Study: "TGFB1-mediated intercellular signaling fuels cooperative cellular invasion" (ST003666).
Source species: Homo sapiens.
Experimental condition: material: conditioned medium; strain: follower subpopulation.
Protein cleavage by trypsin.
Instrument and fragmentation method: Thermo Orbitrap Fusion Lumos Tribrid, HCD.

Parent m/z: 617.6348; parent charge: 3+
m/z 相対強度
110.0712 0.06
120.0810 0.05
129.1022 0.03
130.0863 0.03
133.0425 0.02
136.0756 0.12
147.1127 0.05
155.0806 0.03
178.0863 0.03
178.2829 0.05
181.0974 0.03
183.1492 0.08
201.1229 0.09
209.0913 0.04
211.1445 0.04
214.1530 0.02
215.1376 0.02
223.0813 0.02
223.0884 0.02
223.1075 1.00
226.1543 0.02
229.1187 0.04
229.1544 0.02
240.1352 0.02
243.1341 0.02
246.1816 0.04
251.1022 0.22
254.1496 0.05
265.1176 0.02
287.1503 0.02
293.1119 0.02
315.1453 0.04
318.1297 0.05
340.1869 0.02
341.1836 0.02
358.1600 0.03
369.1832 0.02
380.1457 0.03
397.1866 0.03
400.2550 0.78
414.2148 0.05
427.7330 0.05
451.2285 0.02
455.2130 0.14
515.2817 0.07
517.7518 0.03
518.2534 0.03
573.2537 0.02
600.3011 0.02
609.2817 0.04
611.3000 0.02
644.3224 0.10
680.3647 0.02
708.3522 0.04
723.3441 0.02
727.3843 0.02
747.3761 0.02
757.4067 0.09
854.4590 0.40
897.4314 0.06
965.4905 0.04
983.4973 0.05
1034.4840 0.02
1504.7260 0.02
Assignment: VEEFLAQHGSEYQSVK
ID confidence: 0.85
Modified residues: none | Formula: C82H123N21O28 | Bonds covered: 6 of 15 | Residues whose order the peaks leave open: V1-E2, F4-Q7, G9-S14
Ions assigned: 110.0712 is imm. H, 120.0810 is imm. F, 129.1022 is y1-H2O, 130.0863 is y1-NH3, 136.0756 is imm. Y, 147.1127 is y1, 201.1229 is a2, 229.1187 is b2, 229.1544 is y2-NH3, 246.1816 is y2, 358.1600 is b3, 517.7518 is y9++, 518.2534 is y9++ isotope, 600.3011 is b5-H2O, 747.3761 is y13++, 897.4314 is y8, 1034.4840 is y9